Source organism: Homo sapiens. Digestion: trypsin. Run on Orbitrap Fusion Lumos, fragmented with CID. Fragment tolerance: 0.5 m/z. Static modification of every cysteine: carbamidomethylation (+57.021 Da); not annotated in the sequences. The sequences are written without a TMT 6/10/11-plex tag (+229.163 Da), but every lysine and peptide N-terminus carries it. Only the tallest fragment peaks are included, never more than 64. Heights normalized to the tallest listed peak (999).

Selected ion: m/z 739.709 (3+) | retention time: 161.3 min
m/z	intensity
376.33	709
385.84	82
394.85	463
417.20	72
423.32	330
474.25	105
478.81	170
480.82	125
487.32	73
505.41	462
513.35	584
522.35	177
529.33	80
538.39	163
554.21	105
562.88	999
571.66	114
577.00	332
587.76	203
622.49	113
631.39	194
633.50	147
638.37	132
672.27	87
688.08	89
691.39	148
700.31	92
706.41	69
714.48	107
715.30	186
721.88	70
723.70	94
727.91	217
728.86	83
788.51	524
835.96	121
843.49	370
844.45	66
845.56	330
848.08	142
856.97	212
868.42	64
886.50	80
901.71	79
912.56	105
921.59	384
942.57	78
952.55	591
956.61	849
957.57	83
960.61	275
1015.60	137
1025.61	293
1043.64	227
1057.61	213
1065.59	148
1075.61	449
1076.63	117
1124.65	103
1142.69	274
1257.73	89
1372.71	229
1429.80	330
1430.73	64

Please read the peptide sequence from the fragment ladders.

The precursor ion (m/z 739.709, charge 3+) has a neutral mass of 2216.105 Da.

y series, read from the C-terminus, starting from water plus a proton (19.018):
y1 376.33: +357.31 = K(+229.16)
y2 505.41: +129.08 = E
y3 691.39: +185.98 = W
y4 788.51: +97.12 = P
y5 845.56: +57.05 = G
y6 960.61: +115.05 = D
y7 1075.61: +115.00 = D
Intact peptide (MH+) less the final y ion: 1141.50 = a gap that this step does not resolve

b ladder as read from the N-terminus, with a proton (1.007) as the base:
b ion 714.48: +713.47 = a gap that this step does not resolve
b ion 843.49: +129.01 = E
b ion 956.61: +113.12 = L/I
b ion 1043.64: +87.03 = S
b ion 1142.69: +99.05 = V
b ion 1257.73: +115.04 = D
b ion 1372.71: +114.98 = D
b ion 1429.80: +57.09 = G

So far the sequence reads [713.47]ELSVDDGPWEK, with masses in place of the unread parts. L stands for leucine or isoleucine, which have the same mass.

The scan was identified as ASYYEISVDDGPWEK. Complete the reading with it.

713.47 = (tmt)-ASYY (calculated 713.359)
Calculated mass 2216.104 Da; observed 2216.105 Da.

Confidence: 0.99
Assignments: 376.33 y1 | 505.41 y2 | 691.39 y3 | 788.51 y4 | 394.85 y4^2+ | 845.56 y5 | 423.32 y5^2+ | 960.61 y6 | 480.82 y6^2+ | 1075.61 y7 | 538.39 y7^2+ | 587.76 y8^2+ | 631.39 y9^2+ | 688.08 y10^2+ | 714.48 b4 | 843.49 b5 | 956.61 b6 | 1043.64 b7 | 522.35 b7^2+ | 1142.69 b8 | 1257.73 b9 | 1372.71 b10 | 1429.80 b11 | 715.30 b11^2+ | 856.97 b13^2+ | 921.59 b14^2+ | 487.32 y2-H2O | 942.57 y6-H2O | 1057.61 y7-H2O | 529.33 y7-H2O^2+ | 622.49 y9-H2O^2+ | 1025.61 b7-H2O | 513.35 b7-H2O^2+ | 1124.65 b8-H2O | 562.88 b8-H2O^2+ | 706.41 b11-H2O^2+ | 848.08 b13-H2O^2+ | 912.56 b14-H2O^2+ | 844.45 b5 13C | 957.57 b6 13C | 1076.63 y7 13C | 1430.73 b11 13C